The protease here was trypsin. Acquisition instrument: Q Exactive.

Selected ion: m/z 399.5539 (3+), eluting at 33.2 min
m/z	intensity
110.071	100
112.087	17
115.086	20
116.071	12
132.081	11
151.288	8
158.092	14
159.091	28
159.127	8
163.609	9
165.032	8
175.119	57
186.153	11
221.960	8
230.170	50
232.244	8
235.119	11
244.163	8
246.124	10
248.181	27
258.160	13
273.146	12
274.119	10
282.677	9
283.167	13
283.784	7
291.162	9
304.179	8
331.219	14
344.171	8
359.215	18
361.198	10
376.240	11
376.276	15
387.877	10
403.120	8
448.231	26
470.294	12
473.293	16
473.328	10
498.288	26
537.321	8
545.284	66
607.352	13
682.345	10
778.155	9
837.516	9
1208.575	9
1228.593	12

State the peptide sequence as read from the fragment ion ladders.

With a charge of 3+, the precursor at m/z 399.5539 amounts to 1195.640 Da as a neutral molecule.

From the C-terminus, the y series, with water plus one proton (19.018) as its origin:
y1 175.119: +156.101 = R
y2 361.198: +186.079 = W
y3 448.231: +87.033 = S
y4 545.284: +97.053 = P
y5 682.345: +137.061 = H
From: last y ion; to: whole peptide (MH+); difference: 514.30 = a gap that could be E + R, or V + W, after taking off the terminal +229.16

From these steps alone: [514.30 Da]HPSWR.

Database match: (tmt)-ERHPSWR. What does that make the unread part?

514.30 Da is (tmt)-ER, whose residues add up to 514.307.
Its calculated mass is 1195.641 Da, and the precursor gives 1195.640.

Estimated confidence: 99%
Annotated peaks: [(110.071, "imm(H)"), (112.087, "imm(R-17)"), (158.092, "y1-17"), (159.091, "imm(W)"), (175.119, "y1"), (230.170, "intact tag"), (235.119, "int HP"), (246.124, "int SW-28"), (258.160, "b2^2+"), (273.146, "y4^2+"), (274.119, "int SW"), (331.219, "a1"), (344.171, "y2-17"), (359.215, "b1"), (361.198, "y2"), (448.231, "y3"), (498.288, "b2-17"), (545.284, "y4"), (682.345, "y5")]